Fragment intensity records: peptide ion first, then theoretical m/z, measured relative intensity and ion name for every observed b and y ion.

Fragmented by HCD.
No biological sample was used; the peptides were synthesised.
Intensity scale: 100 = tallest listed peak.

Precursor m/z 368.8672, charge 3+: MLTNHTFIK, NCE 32
- 147.113 : 100 y1
- 245.132 : 8 b2
- 260.197 : 31 y2
- 323.190 : 19 y5++
- 380.211 : 20 y6++
- 407.265 : 23 y3
- 430.735 : 32 y7++
- 487.277 : 9 y8++
- 508.313 : 37 y4
- 597.281 : 2 b5
- 645.372 : 27 y5
- 698.329 : 5 b6
- 759.415 : 17 y6
- 860.462 : 14 y7

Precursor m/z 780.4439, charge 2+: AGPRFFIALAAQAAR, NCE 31
- 175.119 : 80 y1
- 246.156 : 8 y2
- 317.193 : 6 y3
- 382.220 : 30 b4
- 430.742 : 13 b8++
- 445.252 : 5 y4
- 487.285 : 14 b9++
- 516.289 : 13 y5
- 522.803 : 27 b10++
- 529.288 : 7 b5
- 558.322 : 16 b11++
- 587.326 : 32 y6
- 700.410 : 26 y7
- 716.415 : 14 y13++
- 744.925 : 5 y14++
- 771.447 : 100 y8
- 789.441 : 12 b7
- 860.478 : 25 b8
- 884.531 : 31 y9
- 973.562 : 24 b9
- 1031.600 : 42 y10
- 1044.599 : 19 b10
- 1115.636 : 23 b11
- 1178.668 : 42 y11
- 1243.695 : 15 b12
- 1314.732 : 10 b13
- 1385.769 : 21 b14

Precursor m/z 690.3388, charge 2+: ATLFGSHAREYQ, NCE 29
- 147.076 : 13 y1
- 173.092 : 20 b2
- 286.176 : 15 b3
- 310.140 : 7 y2
- 402.193 : 7 y6++
- 433.245 : 4 b4
- 445.709 : 6 y7++
- 471.251 : 3 b9++
- 474.220 : 21 y8++
- 490.266 : 2 b5
- 535.773 : 21 b10++
- 547.754 : 67 y9++
- 577.298 : 2 b6
- 595.283 : 20 y4
- 604.296 : 54 y10++
- 617.304 : 23 b11++
- 654.820 : 22 y11++
- 666.321 : 31 y5
- 714.357 : 5 b7
- 785.394 : 6 b8
- 803.379 : 29 y6
- 890.411 : 25 y7
- 941.495 : 3 b9
- 947.433 : 100 y8
- 1070.538 : 7 b10
- 1094.501 : 64 y9
- 1207.585 : 16 y10
- 1233.601 : 6 b11

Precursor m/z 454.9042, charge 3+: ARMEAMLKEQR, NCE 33
- 175.119 : 20 y1
- 228.146 : 5 b2
- 244.618 : 3 b4++
- 280.136 : 4 b5++
- 280.661 : 22 y4++
- 303.178 : 59 y2
- 337.203 : 12 y5++
- 345.657 : 1 b6++
- 359.186 : 4 b3
- 402.723 : 5 y6++
- 432.220 : 88 y3
- 438.242 : 8 y7++
- 488.229 : 38 b4
- 530.768 : 9 b9++
- 559.266 : 97 b5
- 560.315 : 100 y4
- 568.284 : 5 y9++
- 673.399 : 49 y5
- 690.306 : 94 b6
- 803.390 : 27 b7
- 875.477 : 2 y7
- 931.485 : 2 b8

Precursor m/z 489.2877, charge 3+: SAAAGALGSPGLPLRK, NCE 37
- 147.113 : 3 y1
- 159.076 : 100 b2
- 230.114 : 50 b3
- 257.179 : 6 y4++
- 301.151 : 3 b4
- 303.214 : 4 y2
- 313.721 : 1 y5++
- 390.758 : 52 y7++
- 416.298 : 3 y3
- 429.209 : 2 b6
- 434.274 : 8 y8++
- 462.785 : 6 y9++
- 513.351 : 75 y4
- 519.327 : 6 y10++
- 554.846 : 2 y11++
- 583.356 : 4 y12++
- 618.875 : 2 y13++
- 626.435 : 9 y5
- 654.393 : 2 y14++
- 683.456 : 24 y6
- 780.509 : 92 y7
- 867.541 : 15 y8
- 924.562 : 51 y9
- 1037.647 : 11 y10
- 1165.705 : 2 y12

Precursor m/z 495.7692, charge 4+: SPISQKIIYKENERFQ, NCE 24
- 147.076 : 19 y1
- 185.092 : 14 b2
- 298.176 : 4 b3
- 321.184 : 4 b6++
- 377.727 : 4 b7++
- 447.238 : 4 y10+++
- 450.246 : 2 y3
- 475.738 : 5 y7++
- 489.937 : 7 y11+++
- 513.267 : 3 b5
- 532.623 : 3 y12+++
- 557.270 : 19 y8++
- 561.634 : 52 y13+++
- 579.289 : 3 y4
- 599.328 : 100 y14+++
- 612.000 : 7 b15+++
- 613.812 : 38 y9++
- 631.679 : 42 y15+++
- 641.362 : 11 b6
- 670.354 : 20 y10++
- 734.401 : 4 y11++
- 822.374 : 5 y6
- 841.947 : 4 y13++

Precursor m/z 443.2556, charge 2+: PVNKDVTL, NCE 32
- 132.102 : 100 y1
- 197.128 : 59 b2
- 233.150 : 79 y2
- 277.650 : 16 b5++
- 311.171 : 26 b3
- 327.184 : 16 b6++
- 377.708 : 13 b7++
- 439.266 : 12 b4
- 554.293 : 58 b5
- 575.340 : 17 y5
- 653.362 : 45 b6
- 689.383 : 67 y6
- 754.409 : 19 b7
- 788.451 : 33 y7

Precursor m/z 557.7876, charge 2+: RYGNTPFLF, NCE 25
- 166.086 : 35 y1
- 279.170 : 24 y2
- 296.646 : 1 b5++
- 345.172 : 19 b6++
- 418.706 : 13 b7++
- 475.248 : 12 b8++
- 491.236 : 3 b4
- 523.292 : 9 y4
- 592.284 : 30 b5
- 836.405 : 100 b7
- 949.489 : 40 b8

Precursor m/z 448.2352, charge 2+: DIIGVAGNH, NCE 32
- 156.077 : 49 y1
- 229.118 : 57 b2
- 270.120 : 17 y2
- 327.141 : 19 y3
- 398.178 : 55 y4
- 497.247 : 15 y5
- 554.268 : 100 y6
- 667.352 : 35 y7

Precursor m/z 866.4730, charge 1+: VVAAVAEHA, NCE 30
- 199.144 : 8 b2
- 227.114 : 100 y2
- 270.181 : 27 b3
- 341.218 : 71 b4
- 356.156 : 37 y3
- 427.194 : 60 y4
- 440.287 : 27 b5
- 511.324 : 24 b6
- 526.262 : 26 y5
- 597.299 : 18 y6
- 640.366 : 22 b7
- 668.336 : 22 y7
- 767.405 : 3 y8
- 777.425 : 30 b8

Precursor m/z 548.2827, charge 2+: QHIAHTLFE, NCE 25
- 148.060 : 81 y1
- 266.125 : 8 b2
- 295.129 : 100 y2
- 344.680 : 10 b6++
- 379.209 : 15 b3
- 401.222 : 23 b7++
- 408.213 : 4 y3
- 474.756 : 35 b8++
- 484.253 : 10 y8++
- 509.261 : 5 y4
- 587.305 : 5 b5
- 646.320 : 7 y5
- 688.353 : 7 b6
- 717.357 : 14 y6
- 801.437 : 28 b7
- 830.441 : 23 y7
- 948.505 : 25 b8

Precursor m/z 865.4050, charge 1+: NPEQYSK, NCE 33
- 147.113 : 13 y1
- 212.103 : 61 b2
- 234.145 : 25 y2
- 341.146 : 59 b3
- 397.208 : 51 y3
- 469.204 : 94 b4
- 525.267 : 69 y4
- 632.267 : 48 b5
- 654.309 : 29 y5
- 719.299 : 20 b6
- 751.362 : 100 y6

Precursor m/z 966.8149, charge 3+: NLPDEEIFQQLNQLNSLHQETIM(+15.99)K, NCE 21
- 228.134 : 23 b2
- 786.396 : 6 y13++
- 811.383 : 3 b7
- 842.938 : 3 y14++
- 906.967 : 6 y15++
- 970.997 : 9 y16++
- 1044.531 : 26 y17++
- 1101.073 : 9 y18++
- 1165.594 : 9 y19++
- 1230.115 : 6 y20++
- 1287.629 : 6 y21++
- 1327.653 : 6 b11
- 1336.155 : 100 y22++